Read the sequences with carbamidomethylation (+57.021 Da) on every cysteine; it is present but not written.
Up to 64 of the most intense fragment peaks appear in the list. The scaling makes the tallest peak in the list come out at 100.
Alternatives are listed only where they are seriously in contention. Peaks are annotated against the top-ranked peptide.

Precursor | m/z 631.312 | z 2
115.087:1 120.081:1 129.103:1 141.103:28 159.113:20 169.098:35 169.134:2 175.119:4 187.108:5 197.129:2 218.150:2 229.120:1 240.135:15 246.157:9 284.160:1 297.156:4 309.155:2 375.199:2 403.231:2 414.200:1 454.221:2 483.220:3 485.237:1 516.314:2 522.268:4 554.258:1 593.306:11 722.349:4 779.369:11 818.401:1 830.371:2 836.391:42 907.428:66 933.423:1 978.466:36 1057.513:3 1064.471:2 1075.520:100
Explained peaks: {"y1 +R": 175.119, "y2 +A": 246.157, "y3 +E": 375.199, "y4 +F": 522.268, "y5 +A": 593.306, "y6 +E": 722.349, "y7 +G": 779.369, "y8 +G": 836.391, "y9 +A": 907.428, "y9++": 454.221, "y10 +A": 978.466, "y11 +P": 1075.520, "b2 +SV": 187.108, "b3 +P": 284.160, "y11-H2O": 1057.513, "b2-H2O": 169.098, "a2": 159.113, "internal-VP-CO": 169.134, "internal-VP": 197.129, "internal-PAA": 240.135, "internal-PAAG": 297.156, "internal-PAAGGE": 483.220, "immonium F": 120.081}
Best candidate: SVPAAGGEAFEAR - high, 99%
PTMs: none; Chemical formula: C54H84N16O19; Calculated mass: 1260.6099 Da; Matched intensity: 89%; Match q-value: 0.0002; From protein: Cysteine--tRNA ligase (cysS, A0A330GDS4); Organism: Enterobacter cloacae; Neutral mass: 1260.609 Da; Order not fixed by the main ion series: S1-V2

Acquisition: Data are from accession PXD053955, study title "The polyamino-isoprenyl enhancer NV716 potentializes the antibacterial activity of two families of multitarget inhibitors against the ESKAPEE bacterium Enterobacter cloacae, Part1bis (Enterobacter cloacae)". In terms of species, the sample is from Enterobacter cloacae. Sample conditions: strain: ATCC 23355; material: cell lysate; extract: streptavidin enrichment of click-labelled proteins. Enzyme used for proteolysis: trypsin. The experiment used Q Exactive Plus as its mass spectrometer. Charge deconvolution was applied to those fragments whose charge was readable.